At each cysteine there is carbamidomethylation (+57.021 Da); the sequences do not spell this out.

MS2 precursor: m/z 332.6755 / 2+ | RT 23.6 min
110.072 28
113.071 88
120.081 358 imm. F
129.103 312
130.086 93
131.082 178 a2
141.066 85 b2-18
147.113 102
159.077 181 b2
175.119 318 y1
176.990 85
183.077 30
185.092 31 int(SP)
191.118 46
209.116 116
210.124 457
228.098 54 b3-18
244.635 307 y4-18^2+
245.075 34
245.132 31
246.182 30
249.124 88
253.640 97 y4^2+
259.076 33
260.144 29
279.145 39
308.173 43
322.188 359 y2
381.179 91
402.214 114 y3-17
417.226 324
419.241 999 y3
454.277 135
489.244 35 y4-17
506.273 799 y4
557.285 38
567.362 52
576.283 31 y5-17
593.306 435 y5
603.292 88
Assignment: ASSPFR
P(correct): 99%
Other candidates: none
PTMs: none
Molecular formula: C29H45N9O9
Mass error: +3.6 ppm
Share of listed intensity explained: 64%
Cleavages seen: 5 of 5
From protein: Nucleolar and coiled-body phosphoprotein 1 (NOLC1, Q14978)
Position in protein: 621-626
Observed mass: 663.336 Da
Stretches of unproven order: none

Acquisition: This sample is of Homo sapiens origin. Protein cleavage by trypsin. The fragments were produced by HCD.